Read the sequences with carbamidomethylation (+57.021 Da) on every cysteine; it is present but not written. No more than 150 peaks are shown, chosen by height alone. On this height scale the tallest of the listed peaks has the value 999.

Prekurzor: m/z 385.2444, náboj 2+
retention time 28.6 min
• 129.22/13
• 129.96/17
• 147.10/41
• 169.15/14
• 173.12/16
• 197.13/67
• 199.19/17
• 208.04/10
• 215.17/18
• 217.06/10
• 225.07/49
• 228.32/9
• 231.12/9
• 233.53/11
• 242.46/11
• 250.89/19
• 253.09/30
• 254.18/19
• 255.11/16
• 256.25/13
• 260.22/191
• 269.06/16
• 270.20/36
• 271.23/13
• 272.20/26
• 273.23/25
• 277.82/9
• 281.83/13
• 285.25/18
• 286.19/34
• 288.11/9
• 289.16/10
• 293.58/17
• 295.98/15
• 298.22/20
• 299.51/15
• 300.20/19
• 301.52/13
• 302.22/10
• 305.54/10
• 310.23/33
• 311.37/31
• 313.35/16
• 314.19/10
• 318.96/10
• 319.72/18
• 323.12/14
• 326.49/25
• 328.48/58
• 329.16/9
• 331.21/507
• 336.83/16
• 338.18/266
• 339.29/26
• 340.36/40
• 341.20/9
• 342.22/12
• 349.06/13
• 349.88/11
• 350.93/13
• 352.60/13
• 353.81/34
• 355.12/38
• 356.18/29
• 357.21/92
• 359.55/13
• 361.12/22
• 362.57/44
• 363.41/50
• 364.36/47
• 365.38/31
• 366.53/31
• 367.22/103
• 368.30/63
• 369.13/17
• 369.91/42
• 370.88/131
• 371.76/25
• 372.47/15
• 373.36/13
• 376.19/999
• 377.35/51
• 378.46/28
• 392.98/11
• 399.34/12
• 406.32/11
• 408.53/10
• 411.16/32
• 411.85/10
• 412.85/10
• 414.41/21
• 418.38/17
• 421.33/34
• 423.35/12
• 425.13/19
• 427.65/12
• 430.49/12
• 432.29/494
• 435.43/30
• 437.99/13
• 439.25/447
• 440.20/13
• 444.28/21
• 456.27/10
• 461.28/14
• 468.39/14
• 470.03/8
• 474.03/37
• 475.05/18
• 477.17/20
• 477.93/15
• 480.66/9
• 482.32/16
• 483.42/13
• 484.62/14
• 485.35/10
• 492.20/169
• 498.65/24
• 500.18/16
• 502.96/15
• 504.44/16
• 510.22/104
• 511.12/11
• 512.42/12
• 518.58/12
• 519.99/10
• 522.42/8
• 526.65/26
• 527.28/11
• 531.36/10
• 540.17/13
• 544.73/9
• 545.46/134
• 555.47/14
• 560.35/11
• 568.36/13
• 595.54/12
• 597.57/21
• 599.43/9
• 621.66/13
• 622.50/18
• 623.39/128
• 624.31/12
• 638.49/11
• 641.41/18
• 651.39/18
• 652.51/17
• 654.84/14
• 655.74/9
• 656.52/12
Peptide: [Gln->pyro-Glu]-QIITAIK (50%); [Gln->pyro-Glu]-QLLTAIK (50%)
Observed mass: 768.474 Da
Ion assignments under the best match: 147.10 is y1, 197.13 is a2, 225.07 is b2, 260.22 is y2, 310.23 is a3, 331.21 is y3, 338.18 is b3, 376.19 is precursor-H2O 2+, 421.33 is b4-H2O, 432.29 is y4, 439.25 is b4, 440.20 is b4 M+1, 492.20 is b5-H2O, 510.22 is b5, 511.12 is b5 M+1, 545.46 is y5, 623.39 is b6, 624.31 is b6 M+1

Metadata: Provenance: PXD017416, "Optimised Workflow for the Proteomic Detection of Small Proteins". The sample material stems from Bacillus subtilis subsp. subtilis str. 168. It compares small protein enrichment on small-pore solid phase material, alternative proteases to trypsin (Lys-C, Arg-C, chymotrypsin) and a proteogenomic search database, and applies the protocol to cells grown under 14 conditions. Conditions of this sample: strain: 168 trp+; material: cells (intracellular proteins); extract: Lys-C digest; method: LTQ Orbitrap Elite, CID. Digestion was done with trypsin. Method used for fragmentation: CID. Fragment m/z values are accurate only to about 0.5.